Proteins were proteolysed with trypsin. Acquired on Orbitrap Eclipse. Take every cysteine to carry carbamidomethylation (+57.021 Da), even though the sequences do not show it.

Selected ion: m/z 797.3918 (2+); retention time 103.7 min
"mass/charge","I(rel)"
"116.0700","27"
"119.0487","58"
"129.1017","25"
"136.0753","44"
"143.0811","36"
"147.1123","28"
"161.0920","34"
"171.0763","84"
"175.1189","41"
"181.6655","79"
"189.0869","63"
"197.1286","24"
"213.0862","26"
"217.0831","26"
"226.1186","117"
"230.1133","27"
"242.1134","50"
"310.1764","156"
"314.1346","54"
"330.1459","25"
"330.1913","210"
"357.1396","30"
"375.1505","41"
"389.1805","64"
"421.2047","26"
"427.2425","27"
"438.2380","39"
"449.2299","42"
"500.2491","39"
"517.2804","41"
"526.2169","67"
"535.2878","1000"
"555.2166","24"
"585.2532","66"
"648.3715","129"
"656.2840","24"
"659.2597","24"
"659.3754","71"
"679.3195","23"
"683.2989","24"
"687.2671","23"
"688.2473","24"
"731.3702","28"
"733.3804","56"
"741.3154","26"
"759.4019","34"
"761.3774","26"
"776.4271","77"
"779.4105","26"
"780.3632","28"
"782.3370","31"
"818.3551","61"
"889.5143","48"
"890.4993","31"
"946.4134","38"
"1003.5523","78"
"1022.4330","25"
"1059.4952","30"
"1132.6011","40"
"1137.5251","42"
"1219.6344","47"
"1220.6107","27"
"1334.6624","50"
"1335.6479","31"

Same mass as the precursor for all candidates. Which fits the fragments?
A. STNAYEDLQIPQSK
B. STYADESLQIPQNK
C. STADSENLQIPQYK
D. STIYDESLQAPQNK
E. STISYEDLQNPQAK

Option C: STADSENLQIPQYK.

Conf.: 99%
Fragment ions:
147.11 y1
310.18 y2
438.24 y3
535.29 y4
648.37 y5
776.43 y6
889.51 y7
1003.55 y8
1132.60 y9
1219.63 y10
1334.66 y11
189.09 b2
375.15 b4
818.36 b8
946.41 b9
1059.50 b10
129.10 y1-H2O
421.20 y3-NH3
517.28 y4-H2O
759.40 y6-NH3
171.08 b2-H2O
242.11 b3-H2O
357.14 b4-H2O
687.27 b7-H2O
688.25 b7-NH3
161.09 a2
217.08 internal SE
226.12 internal PQ
389.18 internal PQY
136.08 imm Y